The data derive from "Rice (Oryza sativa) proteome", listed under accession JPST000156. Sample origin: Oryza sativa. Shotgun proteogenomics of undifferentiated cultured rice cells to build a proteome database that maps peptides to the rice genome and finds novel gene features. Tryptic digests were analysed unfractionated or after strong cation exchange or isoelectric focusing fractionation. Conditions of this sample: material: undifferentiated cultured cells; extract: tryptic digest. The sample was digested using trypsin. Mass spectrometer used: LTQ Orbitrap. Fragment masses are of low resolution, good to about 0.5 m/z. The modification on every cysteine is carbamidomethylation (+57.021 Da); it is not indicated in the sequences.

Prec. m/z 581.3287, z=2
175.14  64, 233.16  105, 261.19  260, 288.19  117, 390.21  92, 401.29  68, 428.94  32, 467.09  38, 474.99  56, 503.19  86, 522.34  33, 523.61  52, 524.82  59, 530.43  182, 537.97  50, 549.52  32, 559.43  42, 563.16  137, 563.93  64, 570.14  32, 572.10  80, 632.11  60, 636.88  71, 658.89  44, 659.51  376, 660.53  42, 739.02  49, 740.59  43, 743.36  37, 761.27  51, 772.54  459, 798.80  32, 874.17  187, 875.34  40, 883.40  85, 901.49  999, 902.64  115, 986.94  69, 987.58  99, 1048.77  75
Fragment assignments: 175.14 (y1 +R), 288.19 (y2 +L), 401.29 (y3 +L), 530.43 (y4 +E), 659.51 (y5 +E), 772.54 (y6 +L), 901.49 (y7 +E), 524.82 (y8^2+ +F), 261.19 (b2 +IF), 390.21 (b3 +E), 503.19 (b4 +L), 761.27 (b6 +EE), 987.58 (b8 +LL), 743.36 (b6-H2O), 233.16 (a2), 660.53 (y5 isotope), 902.64 (y7 isotope)
Potential peptides: {"IFELEELLR": "99%"}
PTMs: none
Formula: C54H88N12O16
Matched intensity: 70%
Cleavages seen: 8 of 8
Order taken from the database: none